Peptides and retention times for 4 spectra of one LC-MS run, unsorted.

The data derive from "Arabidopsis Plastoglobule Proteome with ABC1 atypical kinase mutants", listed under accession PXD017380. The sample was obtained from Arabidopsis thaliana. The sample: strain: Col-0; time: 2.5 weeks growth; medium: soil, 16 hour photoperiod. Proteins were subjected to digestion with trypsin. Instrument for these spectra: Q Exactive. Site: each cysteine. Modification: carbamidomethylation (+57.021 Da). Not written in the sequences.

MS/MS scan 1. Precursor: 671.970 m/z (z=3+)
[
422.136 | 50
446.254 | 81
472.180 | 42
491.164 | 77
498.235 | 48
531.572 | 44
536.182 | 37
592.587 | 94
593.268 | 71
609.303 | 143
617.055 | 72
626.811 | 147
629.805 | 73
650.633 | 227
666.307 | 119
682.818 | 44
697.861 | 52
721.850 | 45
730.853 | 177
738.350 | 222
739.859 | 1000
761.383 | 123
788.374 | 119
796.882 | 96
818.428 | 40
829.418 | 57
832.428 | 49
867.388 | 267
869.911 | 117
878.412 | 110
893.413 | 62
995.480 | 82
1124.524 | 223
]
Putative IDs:
1) [-17.0265]-QM[+15.9949]YNPEKEKEEYEAAR, probability 99%
Fragment ions:
[
422.136 | 50 b3
446.254 | 81 ?
472.180 | 42 b4-CH4SO
491.164 | 77 ?
498.235 | 48 y8 2+
531.572 | 44 ?
536.182 | 37 b4
592.587 | 94 ?
593.268 | 71 ?
609.303 | 143 y5
617.055 | 72 ?
626.811 | 147 y10 2+
629.805 | 73 ?
650.633 | 227 precursor-CH4SO 3+
666.307 | 119 ?
682.818 | 44 y11-NH3 2+
697.861 | 52 ?
721.850 | 45 ?
730.853 | 177 y12-H2O 2+
738.350 | 222 y6
739.859 | 1000 y12 2+
761.383 | 123 ?
788.374 | 119 y13-NH3 2+
796.882 | 96 y13 2+
818.428 | 40 ?
829.418 | 57 ?
832.428 | 49 ?
867.388 | 267 y7
869.911 | 117 y14-NH3 2+
878.412 | 110 y14 2+
893.413 | 62 ?
995.480 | 82 y8
1124.524 | 223 y9
]
RT: 28.4 min

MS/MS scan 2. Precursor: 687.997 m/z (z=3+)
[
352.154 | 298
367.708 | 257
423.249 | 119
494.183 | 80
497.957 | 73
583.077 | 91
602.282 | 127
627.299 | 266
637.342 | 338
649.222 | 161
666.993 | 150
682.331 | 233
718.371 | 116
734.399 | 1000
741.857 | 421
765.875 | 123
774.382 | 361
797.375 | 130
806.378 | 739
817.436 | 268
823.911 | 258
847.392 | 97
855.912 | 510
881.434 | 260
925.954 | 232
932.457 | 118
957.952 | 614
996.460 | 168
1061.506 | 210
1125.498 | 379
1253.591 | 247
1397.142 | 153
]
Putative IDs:
1) FGFVETQKEDM[+15.9949]PPEHVR, probability 99%
Fragment ions:
[
352.154 | 298 ?
367.708 | 257 ?
423.249 | 119 ?
494.183 | 80 ?
497.957 | 73 ?
583.077 | 91 ?
602.282 | 127 ?
627.299 | 266 y10 2+
637.342 | 338 y5
649.222 | 161 ?
666.993 | 150 ?
682.331 | 233 ?
718.371 | 116 ?
734.399 | 1000 y6
741.857 | 421 y12 2+
765.875 | 123 ?
774.382 | 361 y13-CH4SO 2+
797.375 | 130 y13-H2O 2+
806.378 | 739 y13 2+
817.436 | 268 y7-CH4SO
823.911 | 258 y14-CH4SO 2+
847.392 | 97 y14-NH3 2+
855.912 | 510 y14 2+
881.434 | 260 y7
925.954 | 232 y16-CH4SO 2+
932.457 | 118 y8-CH4SO
957.952 | 614 y16 2+
996.460 | 168 y8
1061.506 | 210 y9-CH4SO
1125.498 | 379 y9
1253.591 | 247 y10
1397.142 | 153 ?
]
RT: 28.6 min

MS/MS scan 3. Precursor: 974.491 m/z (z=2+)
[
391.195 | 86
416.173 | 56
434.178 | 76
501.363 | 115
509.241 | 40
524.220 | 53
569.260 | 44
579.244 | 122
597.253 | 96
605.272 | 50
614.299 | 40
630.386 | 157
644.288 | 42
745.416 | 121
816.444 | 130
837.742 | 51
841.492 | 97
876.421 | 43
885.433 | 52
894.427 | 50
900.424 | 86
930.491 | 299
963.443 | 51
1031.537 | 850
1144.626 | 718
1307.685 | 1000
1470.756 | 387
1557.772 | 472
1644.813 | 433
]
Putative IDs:
1) FGVSSYYLTNADELQIK, probability 99%
Fragment ions:
[
391.195 | 86 b4
416.173 | 56 ?
434.178 | 76 ?
501.363 | 115 ?
509.241 | 40 ?
524.220 | 53 ?
569.260 | 44 ?
579.244 | 122 ?
597.253 | 96 ?
605.272 | 50 ?
614.299 | 40 ?
630.386 | 157 y5
644.288 | 42 ?
745.416 | 121 y6
816.444 | 130 y7
837.742 | 51 ?
841.492 | 97 ?
876.421 | 43 ?
885.433 | 52 ?
894.427 | 50 ?
900.424 | 86 ?
930.491 | 299 y8
963.443 | 51 ?
1031.537 | 850 y9
1144.626 | 718 y10
1307.685 | 1000 y11
1470.756 | 387 y12
1557.772 | 472 y13
1644.813 | 433 y14
]
RT: 41.2 min

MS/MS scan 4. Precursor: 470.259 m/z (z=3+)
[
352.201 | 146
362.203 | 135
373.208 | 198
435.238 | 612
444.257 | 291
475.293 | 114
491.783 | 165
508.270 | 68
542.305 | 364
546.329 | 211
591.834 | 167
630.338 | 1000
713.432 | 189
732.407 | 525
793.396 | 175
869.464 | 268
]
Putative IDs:
1) EPVTLHWALSQK, probability 99%
Fragment ions:
[
352.201 | 146 internal-TLH
362.203 | 135 y3
373.208 | 198 ?
435.238 | 612 y7 2+
444.257 | 291 ?
475.293 | 114 y4
491.783 | 165 y8 2+
508.270 | 68 internal-LHWA
542.305 | 364 y9 2+
546.329 | 211 y5
591.834 | 167 y10 2+
630.338 | 1000 ?
713.432 | 189 ?
732.407 | 525 y6
793.396 | 175 ?
869.464 | 268 y7
]
RT: 34.5 min